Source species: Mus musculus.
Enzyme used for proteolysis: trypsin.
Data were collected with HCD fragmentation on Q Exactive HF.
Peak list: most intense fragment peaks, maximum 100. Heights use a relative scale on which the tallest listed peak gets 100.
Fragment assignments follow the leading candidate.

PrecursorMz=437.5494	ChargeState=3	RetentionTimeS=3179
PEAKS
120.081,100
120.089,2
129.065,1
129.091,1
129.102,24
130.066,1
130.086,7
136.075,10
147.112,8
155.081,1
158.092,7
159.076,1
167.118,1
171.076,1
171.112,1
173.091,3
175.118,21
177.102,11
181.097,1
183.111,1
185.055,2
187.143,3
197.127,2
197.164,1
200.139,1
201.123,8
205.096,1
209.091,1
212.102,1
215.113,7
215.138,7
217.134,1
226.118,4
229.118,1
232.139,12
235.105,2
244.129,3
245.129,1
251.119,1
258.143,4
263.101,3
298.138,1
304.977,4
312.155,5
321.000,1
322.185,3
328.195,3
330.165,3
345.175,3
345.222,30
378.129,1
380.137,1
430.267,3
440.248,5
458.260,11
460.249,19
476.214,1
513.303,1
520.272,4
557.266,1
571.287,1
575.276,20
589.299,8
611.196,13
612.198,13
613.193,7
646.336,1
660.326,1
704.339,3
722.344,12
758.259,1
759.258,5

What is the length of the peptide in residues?
Its length is 11 residues.

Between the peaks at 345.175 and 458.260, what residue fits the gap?
Spacing 113.085 -> leucine or isoleucine (L/I), residue mass 113.084.

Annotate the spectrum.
{"120.08": "Imm-F", "158.09": "y1-NH3", "171.11": "int. IG", "173.09": "b3^2", "175.12": "y1", "187.14": "int. TI-CO", "197.13": "int. TI-H2O", "201.12": "int. DI-CO", "215.11": "y2-NH3", "215.14": "int. TI", "217.13": "int. IM-CO", "226.12": "b2-H2O", "229.12": "int. DI", "232.14": "y2", "235.11": "int. FD-CO", "244.13": "b2", "245.13": "int. IM", "263.10": "int. FD", "312.16": "int. N(+0.98)TI-H2O", "328.20": "y3-NH3", "330.17": "int. N(+0.98)TI", "345.18": "b3", "345.22": "y3", "378.13": "int. FDD", "430.27": "a4", "440.25": "b4-H2O", "458.26": "b4", "460.25": "y4", "557.27": "y5-H2O", "571.29": "b5-H2O", "575.28": "y5", "589.30": "b5", "704.34": "y6-H2O", "722.34": "y6"}

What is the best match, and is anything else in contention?
KN(+0.98)TIMFDDIGR, 98%

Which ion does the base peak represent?
At m/z 120.081: Imm-F, corresponding to the immonium ion of phenylalanine.

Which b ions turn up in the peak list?
b2, b3, b4 and b5.

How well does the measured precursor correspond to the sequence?
Computed m/z 437.5518, giving -5.5 ppm error.